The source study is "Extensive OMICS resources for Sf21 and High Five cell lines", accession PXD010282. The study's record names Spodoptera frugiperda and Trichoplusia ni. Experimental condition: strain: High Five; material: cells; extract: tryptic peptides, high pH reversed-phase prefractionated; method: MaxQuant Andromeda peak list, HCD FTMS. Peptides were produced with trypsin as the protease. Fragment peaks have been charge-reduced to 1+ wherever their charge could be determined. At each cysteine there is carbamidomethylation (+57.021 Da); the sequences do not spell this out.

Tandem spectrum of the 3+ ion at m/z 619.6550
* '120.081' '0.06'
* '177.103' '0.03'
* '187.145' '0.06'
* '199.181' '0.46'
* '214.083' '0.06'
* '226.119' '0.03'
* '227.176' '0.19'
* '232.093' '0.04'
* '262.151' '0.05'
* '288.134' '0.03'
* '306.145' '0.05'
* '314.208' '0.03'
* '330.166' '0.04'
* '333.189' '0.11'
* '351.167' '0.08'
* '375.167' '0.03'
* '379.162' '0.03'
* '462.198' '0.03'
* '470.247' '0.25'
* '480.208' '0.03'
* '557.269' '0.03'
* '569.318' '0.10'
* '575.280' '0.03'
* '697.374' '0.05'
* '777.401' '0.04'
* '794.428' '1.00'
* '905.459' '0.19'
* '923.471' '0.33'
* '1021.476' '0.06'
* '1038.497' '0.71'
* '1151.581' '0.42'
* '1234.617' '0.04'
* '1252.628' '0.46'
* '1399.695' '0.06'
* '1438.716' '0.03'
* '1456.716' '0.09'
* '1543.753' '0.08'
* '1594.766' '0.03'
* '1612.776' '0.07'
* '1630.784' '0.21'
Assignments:
y2 +SR: 262.151
y3 +A: 333.189
y4 +H: 470.247
y5 +V: 569.318
y6 +Q: 697.374
y7 +P: 794.428
y8 +E: 923.471
y9 +D: 1038.497
y10 +L: 1151.581
y11 +T: 1252.628
y12 +F: 1399.695
y13 +G: 1456.716
y14 +S: 1543.753
y15 +S: 1630.784
b2 +LL: 227.176
b3 +S: 314.208
y7-NH3: 777.401
y8-H2O: 905.459
y9-NH3: 1021.476
y11-H2O: 1234.617
y13-H2O: 1438.716
y15-H2O: 1612.776
a2: 199.181
int. SSG-H2O: 214.083
int. PQ: 226.119
int. SSG: 232.093
int. GFT-H2O: 288.134
int. GFT: 306.145
int. TLD: 330.166
int. SSGF: 379.162
immonium F: 120.081
Candidate: LLSSGFTLDEPQVHASR (99%)
Mods: none; Formula: C81H129N23O27; Calculated mass: 1855.9428 Da; Precursor mass error: +0.2 ppm; Intensity explained: 94%; Order taken from the database: S16-R17